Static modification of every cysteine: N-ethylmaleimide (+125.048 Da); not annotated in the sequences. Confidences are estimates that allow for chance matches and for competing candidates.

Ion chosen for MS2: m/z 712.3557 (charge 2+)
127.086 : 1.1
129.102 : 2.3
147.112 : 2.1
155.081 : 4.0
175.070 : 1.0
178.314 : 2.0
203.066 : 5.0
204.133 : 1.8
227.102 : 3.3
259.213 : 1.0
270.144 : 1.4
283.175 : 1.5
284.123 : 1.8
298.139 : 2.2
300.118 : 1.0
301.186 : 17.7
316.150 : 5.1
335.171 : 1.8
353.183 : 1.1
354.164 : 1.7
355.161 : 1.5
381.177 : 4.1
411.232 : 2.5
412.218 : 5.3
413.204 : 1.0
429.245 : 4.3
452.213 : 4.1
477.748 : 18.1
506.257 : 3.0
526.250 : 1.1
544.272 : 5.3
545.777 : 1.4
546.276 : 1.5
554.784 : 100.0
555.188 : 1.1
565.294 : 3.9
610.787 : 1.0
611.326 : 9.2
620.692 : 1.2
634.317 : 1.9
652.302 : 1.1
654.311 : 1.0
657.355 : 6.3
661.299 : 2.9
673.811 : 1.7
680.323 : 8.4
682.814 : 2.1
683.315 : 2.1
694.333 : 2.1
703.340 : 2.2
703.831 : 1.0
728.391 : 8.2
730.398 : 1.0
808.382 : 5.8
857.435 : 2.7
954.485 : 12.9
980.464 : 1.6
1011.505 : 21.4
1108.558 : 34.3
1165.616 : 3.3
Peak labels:
* 147.112 = y1
* 204.133 = y2
* 301.186 = y3
* 429.245 = y4
* 544.272 = y5
* 657.355 = y6
* 728.391 = y7
* 857.435 = y8
* 954.485 = y9
* 477.748 = y9++
* 1011.505 = y10
* 506.257 = y10++
* 1108.558 = y11
* 554.784 = y11++
* 611.326 = y12++
* 203.066 = b2
* 316.150 = b3
* 413.204 = b4
* 129.102 = y1-H2O
* 283.175 = y3-H2O
* 411.232 = y4-H2O
* 412.218 = y4-NH3
* 545.777 = y11-H2O++
* 546.276 = y11-NH3++
* 298.139 = b3-H2O
* 452.213 = b5-H2O
* 175.070 = a2
* 127.086 = internal PG-CO
* 155.081 = internal PG
* 227.102 = internal PE
* 284.123 = internal GPE
* 355.161 = internal GPEA
* 381.177 = internal PGPE
* 526.250 = internal PEALD
* 565.294 = internal PGPEAL
* 654.311 = internal PEALDQ
Possible peptides:
* SDLPGPEALDQPGK	almost certain
Mods: none
Monoisotopic mass: 1422.6991 Da
Backbone bonds with an ion: 12 of 13
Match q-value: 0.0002

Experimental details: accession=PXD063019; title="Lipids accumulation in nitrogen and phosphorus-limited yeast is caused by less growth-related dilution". The study's record names Yarrowia lipolytica and Rhodotorula toruloides. The sample: strain: IFO0880; material: cells; method: label-free data-dependent acquisition, Orbitrap Fusion Lumos. Proteolysis: trypsin. The data were collected using HCD fragmentation.